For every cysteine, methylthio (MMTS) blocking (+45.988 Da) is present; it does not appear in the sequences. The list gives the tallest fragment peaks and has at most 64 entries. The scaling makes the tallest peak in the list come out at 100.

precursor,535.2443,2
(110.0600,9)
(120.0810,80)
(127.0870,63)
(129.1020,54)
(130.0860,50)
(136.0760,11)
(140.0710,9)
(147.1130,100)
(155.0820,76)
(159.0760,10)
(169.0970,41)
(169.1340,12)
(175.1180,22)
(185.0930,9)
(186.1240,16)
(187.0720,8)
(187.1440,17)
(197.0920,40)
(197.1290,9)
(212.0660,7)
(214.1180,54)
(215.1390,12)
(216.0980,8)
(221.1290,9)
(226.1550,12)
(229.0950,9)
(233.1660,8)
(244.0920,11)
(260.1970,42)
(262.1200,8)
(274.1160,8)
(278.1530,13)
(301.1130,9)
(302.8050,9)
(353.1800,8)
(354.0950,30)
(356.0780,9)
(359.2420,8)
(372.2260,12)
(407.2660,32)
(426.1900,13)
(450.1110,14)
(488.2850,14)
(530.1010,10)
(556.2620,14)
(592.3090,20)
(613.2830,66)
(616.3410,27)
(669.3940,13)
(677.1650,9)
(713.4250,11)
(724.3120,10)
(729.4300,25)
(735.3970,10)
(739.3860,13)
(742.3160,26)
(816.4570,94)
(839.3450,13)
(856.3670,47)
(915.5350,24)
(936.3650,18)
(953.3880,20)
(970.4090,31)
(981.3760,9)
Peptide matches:
  VNNEGCFIK (99%)
Calculated mass: 1068.4732 Da
Error: +0.8 ppm
Backbone bonds with an ion: 8 of 8
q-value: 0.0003
Protein: Tetraspanin-6 (TSPAN6, O43657)
Location: 192-200
Taxon: Homo sapiens
Peak labels: y1+ = 147.1130; F immonium = 120.0810; y5+ = 613.2830; b2+ = 214.1180; y1-H2O+ = 129.1020; y1-NH3+ = 130.0860; y7+ = 856.3670; y2+ = 260.1970; b2-NH3+ = 197.0920; y3+ = 407.2660; y8+ = 970.4090; int(GCF) = 354.0950; y6+ = 742.3160; y8-NH3+ = 953.3880; a2+ = 186.1240; int(NEGC) = 450.1110; y4+ = 556.2620; y7-NH3+ = 839.3450; int(NE) = 244.0920; int(EG-CO) = 159.0760; y6-H2O+ = 724.3120; int(NN) = 229.0950; int(NEG) = 301.1130; int(NE-CO) = 216.0980; int(EG) = 187.0720

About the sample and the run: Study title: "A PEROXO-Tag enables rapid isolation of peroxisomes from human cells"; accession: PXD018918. The sample was prepared from Homo sapiens. The sample: strain: HEK293T; material: whole-cell lysate; extract: none (whole-cell digest); pool: Control-PEROXO and HA-PEROXO cells combined, high pH fractionated. The peptides result from digestion with trypsin. The mass spectrometer was Q Exactive HF-X.